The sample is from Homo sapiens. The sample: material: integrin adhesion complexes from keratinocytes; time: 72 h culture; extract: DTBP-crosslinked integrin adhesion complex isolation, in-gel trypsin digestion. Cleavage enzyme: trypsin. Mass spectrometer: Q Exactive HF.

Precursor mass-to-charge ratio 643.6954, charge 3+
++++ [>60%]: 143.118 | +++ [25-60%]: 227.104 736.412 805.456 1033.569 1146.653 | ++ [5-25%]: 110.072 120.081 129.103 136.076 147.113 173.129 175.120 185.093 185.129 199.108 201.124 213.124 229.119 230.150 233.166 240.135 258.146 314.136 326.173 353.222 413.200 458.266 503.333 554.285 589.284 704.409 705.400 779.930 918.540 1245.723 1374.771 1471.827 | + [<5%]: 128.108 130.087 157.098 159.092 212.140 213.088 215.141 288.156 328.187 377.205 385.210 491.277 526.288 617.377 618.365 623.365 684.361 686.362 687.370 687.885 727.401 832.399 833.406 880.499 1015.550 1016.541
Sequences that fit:
  (+57.02)-LSLSPEVLDLTSNSLKR, probability 75%
Neutral mass: 1928.064 Da
Explained peaks: 143.118: a1 | 157.098: SP-CO internal | 173.129: SL-CO internal | 175.120: y1 | 185.093: SP internal | 199.108: PE-CO internal | 201.124: SL internal | 215.141: LT internal | 227.104: PE internal | 229.119: EV internal | 230.150: a2 | 240.135: b2-H2O | 258.146: b2 | 288.156: SLS internal | 314.136: SPE internal | 326.173: PEV internal | 328.187: VLD internal | 353.222: b3-H2O | 385.210: SLSP internal | 458.266: b4 | 503.333: y4 | 554.285: PEVLD internal | 617.377: y5 | 623.365: y11++ | 684.361: b6 | 687.885: y12++ | 704.409: y6 | 727.401: y13-H2O++ | 736.412: y13++ | 779.930: y14++ | 805.456: y7 | 918.540: y8 | 1015.550: y9-H2O | 1016.541: y9-NH3 | 1033.569: y9 | 1146.653: y10 | 1245.723: y11 | 1374.771: y12 | 1471.827: y13